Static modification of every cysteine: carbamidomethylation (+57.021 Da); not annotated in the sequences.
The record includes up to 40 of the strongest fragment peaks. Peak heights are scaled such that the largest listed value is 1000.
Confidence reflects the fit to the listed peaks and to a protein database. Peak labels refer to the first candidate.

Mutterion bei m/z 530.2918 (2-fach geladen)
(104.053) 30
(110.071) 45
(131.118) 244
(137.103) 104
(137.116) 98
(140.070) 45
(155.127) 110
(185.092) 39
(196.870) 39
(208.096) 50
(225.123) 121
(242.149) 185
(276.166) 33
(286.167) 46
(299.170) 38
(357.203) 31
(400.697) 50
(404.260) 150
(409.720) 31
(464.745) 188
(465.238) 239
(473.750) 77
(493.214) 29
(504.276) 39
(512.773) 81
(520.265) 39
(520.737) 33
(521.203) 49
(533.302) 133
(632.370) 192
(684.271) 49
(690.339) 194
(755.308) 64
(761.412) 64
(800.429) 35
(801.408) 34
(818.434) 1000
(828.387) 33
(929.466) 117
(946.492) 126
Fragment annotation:
- y7, 818.434
- y8-NH3²⁺, 465.238
- y5, 632.370
- y8-H2O²⁺, 464.745
- b2, 242.149
- y3, 404.260
- y4, 533.302
- y8, 946.492
- b2-NH3, 225.123
- y8-NH3, 929.466
- y8²⁺, 473.750
- y6, 761.412
- b3, 299.170
- y7-H2O, 800.429
- y7-NH3, 801.408
- y7²⁺, 409.720
ID: IQGEVETRK [99%]
Modified residues: none
Calculated mass: 1058.5720 Da
Intensity explained: 63%
Bond coverage: 6 of 8
From protein: Nuclear envelope integral membrane protein 1 (NEMP1, O14524)
Location: 349-357
Protein's organism: Homo sapiens
Observed mass: 1058.569 Da

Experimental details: Species of origin: Homo sapiens. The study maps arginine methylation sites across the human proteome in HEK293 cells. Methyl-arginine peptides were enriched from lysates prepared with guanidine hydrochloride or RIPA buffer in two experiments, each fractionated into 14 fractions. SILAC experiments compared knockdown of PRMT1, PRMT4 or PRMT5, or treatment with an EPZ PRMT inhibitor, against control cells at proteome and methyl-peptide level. Sample conditions: strain: HEK293; material: cells; extract: total proteome; method: SILAC labelling; fraction: 08. Digestion protease: trypsin. Spectra were acquired by HCD fragmentation.